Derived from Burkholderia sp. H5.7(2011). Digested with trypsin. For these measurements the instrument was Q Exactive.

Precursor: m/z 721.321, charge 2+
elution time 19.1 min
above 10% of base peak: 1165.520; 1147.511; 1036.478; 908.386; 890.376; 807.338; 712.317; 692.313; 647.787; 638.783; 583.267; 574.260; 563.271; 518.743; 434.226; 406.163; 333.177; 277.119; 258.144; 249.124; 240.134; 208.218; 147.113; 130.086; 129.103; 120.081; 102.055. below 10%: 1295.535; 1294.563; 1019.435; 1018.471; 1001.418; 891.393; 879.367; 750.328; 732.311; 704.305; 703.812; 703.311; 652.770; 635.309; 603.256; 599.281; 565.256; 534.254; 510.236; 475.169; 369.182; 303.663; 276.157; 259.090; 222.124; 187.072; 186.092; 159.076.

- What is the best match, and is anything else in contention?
  FEEKTDEETGEK - 0.99

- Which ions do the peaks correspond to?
  147.113 = y1; 276.157 = y2; 333.177 = y3; 434.226 = y4; 563.271 = y5; 692.313 = y6; 807.338 = y7; 908.386 = y8; 1036.478 = y9; 518.743 = y9^2; 1165.520 = y10; 583.267 = y10^2; 1294.563 = y11; 647.787 = y11^2; 277.119 = b2; 406.163 = b3; 534.254 = b4; 635.309 = b5; 750.328 = b6; 879.367 = b7; 1295.535 = b11; 129.103 = y1-H2O; 130.086 = y1-NH3; 258.144 = y2-H2O; 890.376 = y8-H2O; 1018.471 = y9-H2O; 510.236 = y9-NH3^2; 1147.511 = y10-H2O; 574.260 = y10-H2O^2; 638.783 = y11-H2O^2; 732.311 = b6-H2O; 249.124 = a2; 712.317 = precursor-H2O^2; 159.076 = TG internal; 187.072 = GE internal; 259.090 = EE internal; 475.169 = TDEE internal; 102.055 = E immonium; 120.081 = F immonium

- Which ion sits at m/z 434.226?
  The peak at m/z 434.226 comes from y4, that is, the last 4 residues (TGEK), charge 1+.